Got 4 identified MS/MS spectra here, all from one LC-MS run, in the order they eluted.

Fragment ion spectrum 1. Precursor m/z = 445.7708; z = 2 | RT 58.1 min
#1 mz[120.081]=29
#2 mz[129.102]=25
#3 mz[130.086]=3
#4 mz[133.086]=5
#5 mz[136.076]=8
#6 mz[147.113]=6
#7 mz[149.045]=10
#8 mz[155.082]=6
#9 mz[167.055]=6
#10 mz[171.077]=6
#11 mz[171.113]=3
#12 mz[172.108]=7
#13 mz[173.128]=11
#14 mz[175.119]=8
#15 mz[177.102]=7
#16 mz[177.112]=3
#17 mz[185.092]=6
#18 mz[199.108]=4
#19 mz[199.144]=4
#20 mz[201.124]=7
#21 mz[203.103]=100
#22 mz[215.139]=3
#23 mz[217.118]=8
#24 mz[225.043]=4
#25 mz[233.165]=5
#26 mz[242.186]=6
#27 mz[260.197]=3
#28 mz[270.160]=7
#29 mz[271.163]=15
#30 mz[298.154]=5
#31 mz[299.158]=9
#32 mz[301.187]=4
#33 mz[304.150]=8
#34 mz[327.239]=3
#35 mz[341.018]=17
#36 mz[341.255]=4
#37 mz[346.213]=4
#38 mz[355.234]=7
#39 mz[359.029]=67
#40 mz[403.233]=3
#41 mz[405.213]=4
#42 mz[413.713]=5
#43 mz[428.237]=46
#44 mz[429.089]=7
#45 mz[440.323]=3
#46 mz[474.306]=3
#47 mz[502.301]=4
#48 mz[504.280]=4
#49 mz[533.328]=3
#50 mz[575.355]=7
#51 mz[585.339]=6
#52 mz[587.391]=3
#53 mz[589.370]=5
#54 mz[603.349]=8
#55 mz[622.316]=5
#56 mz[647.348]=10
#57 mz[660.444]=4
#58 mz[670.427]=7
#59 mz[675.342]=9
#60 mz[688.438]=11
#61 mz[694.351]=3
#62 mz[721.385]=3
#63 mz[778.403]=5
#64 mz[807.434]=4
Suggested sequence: IKVVFTPS 95%
Ion assignments:
#1 mz[120.081]=29 (immonium F)
#2 mz[129.102]=25 (unassigned)
#3 mz[130.086]=3 (unassigned)
#4 mz[133.086]=5 (unassigned)
#5 mz[136.076]=8 (unassigned)
#6 mz[147.113]=6 (unassigned)
#7 mz[149.045]=10 (unassigned)
#8 mz[155.082]=6 (unassigned)
#9 mz[167.055]=6 (unassigned)
#10 mz[171.077]=6 (unassigned)
#11 mz[171.113]=3 (unassigned)
#12 mz[172.108]=7 (unassigned)
#13 mz[173.128]=11 (unassigned)
#14 mz[175.119]=8 (unassigned)
#15 mz[177.102]=7 (unassigned)
#16 mz[177.112]=3 (unassigned)
#17 mz[185.092]=6 (y2-H2O)
#18 mz[199.108]=4 (unassigned)
#19 mz[199.144]=4 (unassigned)
#20 mz[201.124]=7 (unassigned)
#21 mz[203.103]=100 (y2)
#22 mz[215.139]=3 (unassigned)
#23 mz[217.118]=8 (unassigned)
#24 mz[225.043]=4 (unassigned)
#25 mz[233.165]=5 (unassigned)
#26 mz[242.186]=6 (b2)
#27 mz[260.197]=3 (unassigned)
#28 mz[270.160]=7 (unassigned)
#29 mz[271.163]=15 (unassigned)
#30 mz[298.154]=5 (unassigned)
#31 mz[299.158]=9 (unassigned)
#32 mz[301.187]=4 (unassigned)
#33 mz[304.150]=8 (y3)
#34 mz[327.239]=3 (internal KVV)
#35 mz[341.018]=17 (unassigned)
#36 mz[341.255]=4 (b3)
#37 mz[346.213]=4 (internal VVF)
#38 mz[355.234]=7 (unassigned)
#39 mz[359.029]=67 (unassigned)
#40 mz[403.233]=3 (unassigned)
#41 mz[405.213]=4 (unassigned)
#42 mz[413.713]=5 (unassigned)
#43 mz[428.237]=46 (unassigned)
#44 mz[429.089]=7 (unassigned)
#45 mz[440.323]=3 (b4)
#46 mz[474.306]=3 (internal KVVF)
#47 mz[502.301]=4 (unassigned)
#48 mz[504.280]=4 (unassigned)
#49 mz[533.328]=3 (unassigned)
#50 mz[575.355]=7 (unassigned)
#51 mz[585.339]=6 (unassigned)
#52 mz[587.391]=3 (b5)
#53 mz[589.370]=5 (unassigned)
#54 mz[603.349]=8 (unassigned)
#55 mz[622.316]=5 (unassigned)
#56 mz[647.348]=10 (unassigned)
#57 mz[660.444]=4 (a6)
#58 mz[670.427]=7 (b6-H2O)
#59 mz[675.342]=9 (unassigned)
#60 mz[688.438]=11 (b6)
#61 mz[694.351]=3 (unassigned)
#62 mz[721.385]=3 (unassigned)
#63 mz[778.403]=5 (unassigned)
#64 mz[807.434]=4 (unassigned)

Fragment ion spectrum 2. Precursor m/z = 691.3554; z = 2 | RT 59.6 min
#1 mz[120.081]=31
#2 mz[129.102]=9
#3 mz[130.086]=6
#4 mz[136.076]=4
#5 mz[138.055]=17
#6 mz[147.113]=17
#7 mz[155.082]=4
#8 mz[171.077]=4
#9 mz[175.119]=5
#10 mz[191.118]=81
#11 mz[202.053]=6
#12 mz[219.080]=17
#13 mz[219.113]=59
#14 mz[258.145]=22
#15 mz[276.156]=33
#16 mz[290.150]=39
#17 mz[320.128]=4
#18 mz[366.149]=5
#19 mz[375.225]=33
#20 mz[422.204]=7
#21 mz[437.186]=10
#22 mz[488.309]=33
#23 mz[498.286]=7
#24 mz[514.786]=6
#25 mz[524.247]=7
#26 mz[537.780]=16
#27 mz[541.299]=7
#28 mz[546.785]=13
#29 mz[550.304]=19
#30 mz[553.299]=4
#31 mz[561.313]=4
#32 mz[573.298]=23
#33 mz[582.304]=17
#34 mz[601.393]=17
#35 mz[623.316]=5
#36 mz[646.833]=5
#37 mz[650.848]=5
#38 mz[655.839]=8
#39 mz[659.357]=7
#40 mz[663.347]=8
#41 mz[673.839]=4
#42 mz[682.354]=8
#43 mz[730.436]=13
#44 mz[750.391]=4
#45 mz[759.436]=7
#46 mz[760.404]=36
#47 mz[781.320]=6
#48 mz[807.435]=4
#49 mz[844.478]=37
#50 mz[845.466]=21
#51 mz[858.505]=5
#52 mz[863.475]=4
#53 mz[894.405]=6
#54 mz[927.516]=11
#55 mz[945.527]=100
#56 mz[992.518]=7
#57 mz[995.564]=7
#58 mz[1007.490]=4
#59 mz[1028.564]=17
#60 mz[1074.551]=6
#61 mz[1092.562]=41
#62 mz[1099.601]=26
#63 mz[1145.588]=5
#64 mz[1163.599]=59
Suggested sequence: AFAM[Oxidation]TNQ[Deamidated]ILVEK 95%
Ion assignments:
#1 mz[120.081]=31 (immonium F)
#2 mz[129.102]=9 (y1-H2O)
#3 mz[130.086]=6 (y1-NH3)
#4 mz[136.076]=4 (unassigned)
#5 mz[138.055]=17 (unassigned)
#6 mz[147.113]=17 (y1)
#7 mz[155.082]=4 (unassigned)
#8 mz[171.077]=4 (unassigned)
#9 mz[175.119]=5 (unassigned)
#10 mz[191.118]=81 (a2)
#11 mz[202.053]=6 (unassigned)
#12 mz[219.080]=17 (internal AM[Oxidation])
#13 mz[219.113]=59 (b2)
#14 mz[258.145]=22 (y2-H2O)
#15 mz[276.156]=33 (y2)
#16 mz[290.150]=39 (b3)
#17 mz[320.128]=4 (internal AM[Oxidation]T)
#18 mz[366.149]=5 (internal FAM[Oxidation])
#19 mz[375.225]=33 (y3)
#20 mz[422.204]=7 (unassigned)
#21 mz[437.186]=10 (b4)
#22 mz[488.309]=33 (y4)
#23 mz[498.286]=7 (unassigned)
#24 mz[514.786]=6 (y9-CH4SO 2+)
#25 mz[524.247]=7 (unassigned)
#26 mz[537.780]=16 (y9-H2O 2+)
#27 mz[541.299]=7 (unassigned)
#28 mz[546.785]=13 (y9 2+)
#29 mz[550.304]=19 (y10-CH4SO 2+)
#30 mz[553.299]=4 (unassigned)
#31 mz[561.313]=4 (unassigned)
#32 mz[573.298]=23 (y10-H2O 2+)
#33 mz[582.304]=17 (y10 2+)
#34 mz[601.393]=17 (y5)
#35 mz[623.316]=5 (unassigned)
#36 mz[646.833]=5 (y11-H2O 2+)
#37 mz[650.848]=5 (unassigned)
#38 mz[655.839]=8 (y11 2+)
#39 mz[659.357]=7 (precursor-CH4SO 2+)
#40 mz[663.347]=8 (unassigned)
#41 mz[673.839]=4 (unassigned)
#42 mz[682.354]=8 (precursor-H2O 2+)
#43 mz[730.436]=13 (y6)
#44 mz[750.391]=4 (unassigned)
#45 mz[759.436]=7 (unassigned)
#46 mz[760.404]=36 (unassigned)
#47 mz[781.320]=6 (b7)
#48 mz[807.435]=4 (unassigned)
#49 mz[844.478]=37 (y7)
#50 mz[845.466]=21 (unassigned)
#51 mz[858.505]=5 (unassigned)
#52 mz[863.475]=4 (unassigned)
#53 mz[894.405]=6 (b8)
#54 mz[927.516]=11 (y8-H2O)
#55 mz[945.527]=100 (y8)
#56 mz[992.518]=7 (unassigned)
#57 mz[995.564]=7 (unassigned)
#58 mz[1007.490]=4 (b9)
#59 mz[1028.564]=17 (y9-CH4SO)
#60 mz[1074.551]=6 (y9-H2O)
#61 mz[1092.562]=41 (y9)
#62 mz[1099.601]=26 (y10-CH4SO)
#63 mz[1145.588]=5 (y10-H2O)
#64 mz[1163.599]=59 (y10)

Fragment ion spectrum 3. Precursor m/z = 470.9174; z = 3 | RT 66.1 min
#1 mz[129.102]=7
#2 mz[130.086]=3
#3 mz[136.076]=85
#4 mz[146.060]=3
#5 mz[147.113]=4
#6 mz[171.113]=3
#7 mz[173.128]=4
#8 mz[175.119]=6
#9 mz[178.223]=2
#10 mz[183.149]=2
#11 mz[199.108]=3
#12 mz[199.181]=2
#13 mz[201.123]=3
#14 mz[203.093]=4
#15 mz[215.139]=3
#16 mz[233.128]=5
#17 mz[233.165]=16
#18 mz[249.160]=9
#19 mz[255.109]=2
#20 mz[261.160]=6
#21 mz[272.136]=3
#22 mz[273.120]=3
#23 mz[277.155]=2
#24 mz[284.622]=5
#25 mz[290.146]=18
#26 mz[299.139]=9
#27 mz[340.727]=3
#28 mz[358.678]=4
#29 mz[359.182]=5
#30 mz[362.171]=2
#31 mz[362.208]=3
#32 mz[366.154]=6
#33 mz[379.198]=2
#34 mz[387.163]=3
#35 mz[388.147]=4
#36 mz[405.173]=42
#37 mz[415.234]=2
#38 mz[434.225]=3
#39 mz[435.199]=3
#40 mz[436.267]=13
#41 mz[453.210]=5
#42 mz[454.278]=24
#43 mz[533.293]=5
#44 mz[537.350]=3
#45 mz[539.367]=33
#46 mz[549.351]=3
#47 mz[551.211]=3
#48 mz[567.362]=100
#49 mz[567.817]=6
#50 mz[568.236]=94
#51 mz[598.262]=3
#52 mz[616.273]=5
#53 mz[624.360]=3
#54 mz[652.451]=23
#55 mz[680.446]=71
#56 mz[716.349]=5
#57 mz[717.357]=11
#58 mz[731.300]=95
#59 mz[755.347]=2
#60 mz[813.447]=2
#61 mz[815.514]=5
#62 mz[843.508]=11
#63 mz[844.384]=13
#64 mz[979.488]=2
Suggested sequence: RPLSLLYYDRD 99%
Ion assignments:
#1 mz[129.102]=7 (unassigned)
#2 mz[130.086]=3 (unassigned)
#3 mz[136.076]=85 (immonium Y)
#4 mz[146.060]=3 (unassigned)
#5 mz[147.113]=4 (unassigned)
#6 mz[171.113]=3 (unassigned)
#7 mz[173.128]=4 (internal LS-CO)
#8 mz[175.119]=6 (b3-H2O 2+)
#9 mz[178.223]=2 (unassigned)
#10 mz[183.149]=2 (unassigned)
#11 mz[199.108]=3 (unassigned)
#12 mz[199.181]=2 (unassigned)
#13 mz[201.123]=3 (internal LS)
#14 mz[203.093]=4 (y3 2+)
#15 mz[215.139]=3 (unassigned)
#16 mz[233.128]=5 (unassigned)
#17 mz[233.165]=16 (unassigned)
#18 mz[249.160]=9 (internal LY-CO)
#19 mz[255.109]=2 (unassigned)
#20 mz[261.160]=6 (unassigned)
#21 mz[272.136]=3 (y2-H2O)
#22 mz[273.120]=3 (y2-NH3)
#23 mz[277.155]=2 (internal LY)
#24 mz[284.622]=5 (y4 2+)
#25 mz[290.146]=18 (y2)
#26 mz[299.139]=9 (unassigned)
#27 mz[340.727]=3 (b6 2+)
#28 mz[358.678]=4 (unassigned)
#29 mz[359.182]=5 (unassigned)
#30 mz[362.171]=2 (unassigned)
#31 mz[362.208]=3 (unassigned)
#32 mz[366.154]=6 (y5 2+)
#33 mz[379.198]=2 (unassigned)
#34 mz[387.163]=3 (y3-H2O)
#35 mz[388.147]=4 (y3-NH3)
#36 mz[405.173]=42 (y3)
#37 mz[415.234]=2 (unassigned)
#38 mz[434.225]=3 (unassigned)
#39 mz[435.199]=3 (internal YDR)
#40 mz[436.267]=13 (b4-H2O)
#41 mz[453.210]=5 (unassigned)
#42 mz[454.278]=24 (b4)
#43 mz[533.293]=5 (unassigned)
#44 mz[537.350]=3 (unassigned)
#45 mz[539.367]=33 (a5)
#46 mz[549.351]=3 (b5-H2O)
#47 mz[551.211]=3 (y4-NH3)
#48 mz[567.362]=100 (b5)
#49 mz[567.817]=6 (unassigned)
#50 mz[568.236]=94 (y4)
#51 mz[598.262]=3 (internal YYDR)
#52 mz[616.273]=5 (unassigned)
#53 mz[624.360]=3 (unassigned)
#54 mz[652.451]=23 (a6)
#55 mz[680.446]=71 (b6)
#56 mz[716.349]=5 (unassigned)
#57 mz[717.357]=11 (unassigned)
#58 mz[731.300]=95 (y5)
#59 mz[755.347]=2 (unassigned)
#60 mz[813.447]=2 (unassigned)
#61 mz[815.514]=5 (a7)
#62 mz[843.508]=11 (b7)
#63 mz[844.384]=13 (y6)
#64 mz[979.488]=2 (unassigned)

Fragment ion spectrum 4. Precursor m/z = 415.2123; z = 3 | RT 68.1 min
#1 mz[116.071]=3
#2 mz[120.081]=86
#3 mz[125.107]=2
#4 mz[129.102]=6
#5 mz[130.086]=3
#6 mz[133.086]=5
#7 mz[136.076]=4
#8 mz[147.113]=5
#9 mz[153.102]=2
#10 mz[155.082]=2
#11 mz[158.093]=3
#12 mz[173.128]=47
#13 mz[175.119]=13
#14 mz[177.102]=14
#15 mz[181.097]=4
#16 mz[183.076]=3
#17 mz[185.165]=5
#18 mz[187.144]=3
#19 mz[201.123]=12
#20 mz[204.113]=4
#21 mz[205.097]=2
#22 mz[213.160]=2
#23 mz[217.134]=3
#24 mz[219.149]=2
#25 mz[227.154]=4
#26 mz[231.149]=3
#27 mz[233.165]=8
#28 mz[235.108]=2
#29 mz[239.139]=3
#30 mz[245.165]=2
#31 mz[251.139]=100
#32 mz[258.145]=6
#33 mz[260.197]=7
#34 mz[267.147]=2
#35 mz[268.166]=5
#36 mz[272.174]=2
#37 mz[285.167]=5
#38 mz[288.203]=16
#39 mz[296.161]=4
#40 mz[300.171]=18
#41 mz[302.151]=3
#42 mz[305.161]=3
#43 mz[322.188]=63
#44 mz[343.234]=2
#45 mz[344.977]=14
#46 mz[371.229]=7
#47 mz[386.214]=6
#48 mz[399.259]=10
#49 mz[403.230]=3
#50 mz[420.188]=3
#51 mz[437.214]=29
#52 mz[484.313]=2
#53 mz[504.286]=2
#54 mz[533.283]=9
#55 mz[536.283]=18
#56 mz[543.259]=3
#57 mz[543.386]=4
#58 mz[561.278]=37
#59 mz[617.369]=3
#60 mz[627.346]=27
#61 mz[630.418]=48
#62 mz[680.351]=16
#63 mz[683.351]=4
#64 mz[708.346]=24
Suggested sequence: RQEFFVDFR 99%
Ion assignments:
#1 mz[116.071]=3 (unassigned)
#2 mz[120.081]=86 (immonium F)
#3 mz[125.107]=2 (unassigned)
#4 mz[129.102]=6 (unassigned)
#5 mz[130.086]=3 (unassigned)
#6 mz[133.086]=5 (unassigned)
#7 mz[136.076]=4 (unassigned)
#8 mz[147.113]=5 (unassigned)
#9 mz[153.102]=2 (unassigned)
#10 mz[155.082]=2 (unassigned)
#11 mz[158.093]=3 (y1-NH3)
#12 mz[173.128]=47 (unassigned)
#13 mz[175.119]=13 (y1)
#14 mz[177.102]=14 (unassigned)
#15 mz[181.097]=4 (unassigned)
#16 mz[183.076]=3 (unassigned)
#17 mz[185.165]=5 (unassigned)
#18 mz[187.144]=3 (unassigned)
#19 mz[201.123]=12 (unassigned)
#20 mz[204.113]=4 (unassigned)
#21 mz[205.097]=2 (unassigned)
#22 mz[213.160]=2 (unassigned)
#23 mz[217.134]=3 (unassigned)
#24 mz[219.149]=2 (unassigned)
#25 mz[227.154]=4 (unassigned)
#26 mz[231.149]=3 (unassigned)
#27 mz[233.165]=8 (unassigned)
#28 mz[235.108]=2 (unassigned)
#29 mz[239.139]=3 (unassigned)
#30 mz[245.165]=2 (unassigned)
#31 mz[251.139]=100 (unassigned)
#32 mz[258.145]=6 (unassigned)
#33 mz[260.197]=7 (unassigned)
#34 mz[267.147]=2 (unassigned)
#35 mz[268.166]=5 (unassigned)
#36 mz[272.174]=2 (unassigned)
#37 mz[285.167]=5 (b2)
#38 mz[288.203]=16 (unassigned)
#39 mz[296.161]=4 (unassigned)
#40 mz[300.171]=18 (unassigned)
#41 mz[302.151]=3 (unassigned)
#42 mz[305.161]=3 (y2-NH3)
#43 mz[322.188]=63 (y2)
#44 mz[343.234]=2 (unassigned)
#45 mz[344.977]=14 (unassigned)
#46 mz[371.229]=7 (unassigned)
#47 mz[386.214]=6 (a3)
#48 mz[399.259]=10 (unassigned)
#49 mz[403.230]=3 (unassigned)
#50 mz[420.188]=3 (y3-NH3)
#51 mz[437.214]=29 (y3)
#52 mz[484.313]=2 (unassigned)
#53 mz[504.286]=2 (unassigned)
#54 mz[533.283]=9 (a4)
#55 mz[536.283]=18 (y4)
#56 mz[543.259]=3 (unassigned)
#57 mz[543.386]=4 (unassigned)
#58 mz[561.278]=37 (b4)
#59 mz[617.369]=3 (unassigned)
#60 mz[627.346]=27 (unassigned)
#61 mz[630.418]=48 (unassigned)
#62 mz[680.351]=16 (a5)
#63 mz[683.351]=4 (y5)
#64 mz[708.346]=24 (b5)

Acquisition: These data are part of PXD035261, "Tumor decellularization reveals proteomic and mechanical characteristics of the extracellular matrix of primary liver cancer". The origin of the sample is Homo sapiens. Digested with trypsin. Fragmentation: HCD; instrument: Orbitrap Fusion Lumos.